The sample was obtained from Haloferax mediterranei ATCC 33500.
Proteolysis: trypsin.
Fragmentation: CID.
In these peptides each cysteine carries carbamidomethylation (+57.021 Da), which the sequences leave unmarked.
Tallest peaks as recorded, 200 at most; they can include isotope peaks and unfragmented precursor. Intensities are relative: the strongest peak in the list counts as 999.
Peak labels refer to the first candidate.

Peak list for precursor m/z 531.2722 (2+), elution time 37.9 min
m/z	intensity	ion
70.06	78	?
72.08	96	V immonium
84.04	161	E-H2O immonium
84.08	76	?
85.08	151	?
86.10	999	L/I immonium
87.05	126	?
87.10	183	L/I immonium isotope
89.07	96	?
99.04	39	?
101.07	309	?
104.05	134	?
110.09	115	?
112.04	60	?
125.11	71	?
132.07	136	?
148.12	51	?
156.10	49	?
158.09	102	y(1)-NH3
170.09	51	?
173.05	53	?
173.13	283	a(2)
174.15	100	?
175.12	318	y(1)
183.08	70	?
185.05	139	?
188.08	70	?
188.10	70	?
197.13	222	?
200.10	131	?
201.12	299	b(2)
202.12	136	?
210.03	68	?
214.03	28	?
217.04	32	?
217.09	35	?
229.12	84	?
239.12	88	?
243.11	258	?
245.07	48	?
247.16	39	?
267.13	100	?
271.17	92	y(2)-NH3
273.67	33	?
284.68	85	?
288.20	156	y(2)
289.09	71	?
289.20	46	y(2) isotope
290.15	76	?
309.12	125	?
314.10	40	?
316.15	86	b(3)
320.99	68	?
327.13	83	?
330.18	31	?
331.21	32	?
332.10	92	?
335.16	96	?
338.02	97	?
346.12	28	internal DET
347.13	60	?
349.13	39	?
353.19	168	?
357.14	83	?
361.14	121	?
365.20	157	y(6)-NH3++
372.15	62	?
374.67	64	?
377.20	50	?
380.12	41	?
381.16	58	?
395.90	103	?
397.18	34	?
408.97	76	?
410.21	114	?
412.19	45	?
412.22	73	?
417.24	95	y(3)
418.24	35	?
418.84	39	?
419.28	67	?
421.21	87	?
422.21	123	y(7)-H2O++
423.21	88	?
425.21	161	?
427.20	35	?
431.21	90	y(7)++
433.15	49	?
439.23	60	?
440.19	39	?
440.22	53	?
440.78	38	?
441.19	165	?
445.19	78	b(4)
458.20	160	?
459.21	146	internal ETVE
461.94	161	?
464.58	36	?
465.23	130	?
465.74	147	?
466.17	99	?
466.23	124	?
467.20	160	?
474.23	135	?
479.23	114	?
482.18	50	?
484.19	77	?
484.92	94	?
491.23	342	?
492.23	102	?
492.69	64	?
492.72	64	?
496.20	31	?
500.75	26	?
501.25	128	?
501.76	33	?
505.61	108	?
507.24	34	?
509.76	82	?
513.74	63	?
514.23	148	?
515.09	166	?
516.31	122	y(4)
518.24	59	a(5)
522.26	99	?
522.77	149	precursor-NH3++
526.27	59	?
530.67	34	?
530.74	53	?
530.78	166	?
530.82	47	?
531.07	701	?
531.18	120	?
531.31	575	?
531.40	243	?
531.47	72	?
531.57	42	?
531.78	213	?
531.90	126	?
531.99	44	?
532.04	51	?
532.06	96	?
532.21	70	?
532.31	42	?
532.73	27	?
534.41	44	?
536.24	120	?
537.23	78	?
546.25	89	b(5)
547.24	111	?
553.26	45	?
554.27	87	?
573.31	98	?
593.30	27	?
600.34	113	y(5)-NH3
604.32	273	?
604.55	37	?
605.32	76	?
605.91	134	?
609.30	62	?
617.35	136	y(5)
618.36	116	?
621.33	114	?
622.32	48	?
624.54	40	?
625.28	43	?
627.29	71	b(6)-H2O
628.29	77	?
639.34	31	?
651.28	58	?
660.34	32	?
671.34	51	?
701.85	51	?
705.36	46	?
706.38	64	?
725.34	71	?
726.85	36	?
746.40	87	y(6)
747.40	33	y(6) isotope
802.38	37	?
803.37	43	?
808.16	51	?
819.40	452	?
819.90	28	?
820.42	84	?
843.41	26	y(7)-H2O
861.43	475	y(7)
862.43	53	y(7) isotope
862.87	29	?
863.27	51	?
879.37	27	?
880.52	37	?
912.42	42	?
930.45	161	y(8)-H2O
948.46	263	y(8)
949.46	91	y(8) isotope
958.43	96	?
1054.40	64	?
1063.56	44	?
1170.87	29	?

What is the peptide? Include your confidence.
LSDETVELR
Conf.: 90%
Also possible: -

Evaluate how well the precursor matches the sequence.
The error is -9.6 ppm relative to the theoretical m/z of 531.2773.